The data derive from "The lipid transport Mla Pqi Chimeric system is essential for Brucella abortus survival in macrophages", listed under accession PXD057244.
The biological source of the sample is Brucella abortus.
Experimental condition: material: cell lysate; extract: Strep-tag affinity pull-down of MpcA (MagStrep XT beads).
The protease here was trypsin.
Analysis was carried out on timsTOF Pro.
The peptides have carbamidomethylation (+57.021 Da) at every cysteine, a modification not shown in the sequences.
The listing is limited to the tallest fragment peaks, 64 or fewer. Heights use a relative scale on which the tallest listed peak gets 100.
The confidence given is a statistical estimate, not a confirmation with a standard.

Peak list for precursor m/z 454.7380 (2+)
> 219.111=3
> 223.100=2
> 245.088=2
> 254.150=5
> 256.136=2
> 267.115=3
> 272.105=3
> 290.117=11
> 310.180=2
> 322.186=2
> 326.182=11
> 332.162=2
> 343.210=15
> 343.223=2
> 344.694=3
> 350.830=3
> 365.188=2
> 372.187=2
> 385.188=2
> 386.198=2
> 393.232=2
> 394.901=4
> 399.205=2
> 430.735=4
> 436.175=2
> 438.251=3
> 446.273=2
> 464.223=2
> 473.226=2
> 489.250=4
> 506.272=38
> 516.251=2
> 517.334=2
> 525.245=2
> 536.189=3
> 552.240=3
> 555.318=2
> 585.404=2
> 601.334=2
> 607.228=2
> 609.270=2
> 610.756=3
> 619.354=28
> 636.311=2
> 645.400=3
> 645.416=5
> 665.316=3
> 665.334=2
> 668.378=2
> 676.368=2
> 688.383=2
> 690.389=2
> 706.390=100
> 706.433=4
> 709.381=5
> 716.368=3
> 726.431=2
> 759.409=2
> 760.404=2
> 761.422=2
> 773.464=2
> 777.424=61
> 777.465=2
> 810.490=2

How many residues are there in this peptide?
8 amino acid residues.

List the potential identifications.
{"MASLYPAR": "99%"}

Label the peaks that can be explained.
706.390  y6
777.424  y7
506.272  y4
619.354  y5
343.210  y3
290.117  b3
326.182  y3-NH3
489.250  y4-NH3
272.105  b3-H2O
344.694  y6-H2O++
760.404  y7-NH3
332.162  internal YPA
759.409  y7-H2O
385.188  b4-H2O
688.383  y6-H2O
310.180  y5++

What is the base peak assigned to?
m/z 706.390 is due to y6, that is, the last 6 residues (SLYPAR), charge 1+.

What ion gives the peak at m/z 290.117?
You are looking at b3 at m/z 290.117, which corresponds to the first 3 residues (MAS), charge 1+.